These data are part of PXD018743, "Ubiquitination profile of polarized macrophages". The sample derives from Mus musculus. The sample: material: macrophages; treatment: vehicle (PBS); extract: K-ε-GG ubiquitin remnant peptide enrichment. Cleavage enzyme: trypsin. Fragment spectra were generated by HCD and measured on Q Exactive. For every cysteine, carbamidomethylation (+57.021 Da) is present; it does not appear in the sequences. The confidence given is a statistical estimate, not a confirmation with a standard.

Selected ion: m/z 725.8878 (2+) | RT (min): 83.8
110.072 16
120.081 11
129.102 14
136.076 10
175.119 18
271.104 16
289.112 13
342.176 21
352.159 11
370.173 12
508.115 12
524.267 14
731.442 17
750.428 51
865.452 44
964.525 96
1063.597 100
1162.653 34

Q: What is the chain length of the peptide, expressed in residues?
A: Peptide length = 13 residues.

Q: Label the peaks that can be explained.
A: 175.119: y1 +R, 524.267: y3 +YW, 750.428: y5 +LL, 865.452: y6 +D, 964.525: y7 +V, 1063.597: y8 +V, 1162.653: y9 +V, 289.112: b4, 271.104: b4-H2O, 370.173: b5-H2O, 136.076: immonium Y

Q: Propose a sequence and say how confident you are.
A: GSGSVVVDLLYWR
Match confidence: near certain, 99%

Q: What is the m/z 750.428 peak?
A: The m/z 750.428 peak is y5, meaning the last 5 residues (LLYWR), charge 1+.

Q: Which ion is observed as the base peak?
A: m/z 1063.597 is identified as y8, representing the last 8 residues (VVDLLYWR), charge 1+.

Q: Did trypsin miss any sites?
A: Missed sites: 0.